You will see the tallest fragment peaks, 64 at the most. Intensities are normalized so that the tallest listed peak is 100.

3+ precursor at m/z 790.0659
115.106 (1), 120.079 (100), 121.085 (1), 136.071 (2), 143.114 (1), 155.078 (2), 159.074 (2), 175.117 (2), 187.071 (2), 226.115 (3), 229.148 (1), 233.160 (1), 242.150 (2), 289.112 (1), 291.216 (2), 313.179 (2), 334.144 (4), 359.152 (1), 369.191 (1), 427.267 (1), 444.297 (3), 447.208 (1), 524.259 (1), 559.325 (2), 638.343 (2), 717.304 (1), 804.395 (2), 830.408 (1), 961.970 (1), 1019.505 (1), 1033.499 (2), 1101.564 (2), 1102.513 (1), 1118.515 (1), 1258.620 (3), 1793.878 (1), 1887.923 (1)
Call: DAFLQAVNSFPQFGTADDIRR (90%)
Formula: C105H158N30O33
Calculated monoisotopic mass: 2367.1608 Da
Bond coverage: 8 of 20
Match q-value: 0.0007
Protein match: chitinase (COLO4_05343, A0A1R3KR90)
Protein positions: 56-76
Taxon: Corchorus olitorius
Observed mass: 2367.176 Da
Ion assignments: imm(F) (120.079); b(3) (334.144); y(3) (444.297); int PQ (226.115); y(11)-NH3 (1258.620); y(1) (175.117); y(4) (559.325); b(2) (187.071); y(9)-NH3 (1033.499); int LQ (242.150); int LQA (313.179); y(11)^2 (638.343); a(2) (159.074); b(4) (447.208); y(3)-NH3 (427.267); y(16) (1793.878); y(20)-NH3^2 (1118.515)

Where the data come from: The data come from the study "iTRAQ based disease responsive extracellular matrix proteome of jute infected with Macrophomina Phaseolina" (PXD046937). The analysed material came from Corchorus olitorius. The study asks how the extracellular matrix (cell wall) proteome of jute seedlings changes over time after infection with the stem rot fungus Macrophomina phaseolina. An uninfected control and samples taken at 24, 48 and 96 hours post infection were labelled with iTRAQ 4-plex, pooled, split by SCX into eight fractions and analysed by LC-MS/MS, with four biological replicates described. Cleaved with trypsin. The instrument used was TripleTOF 6600.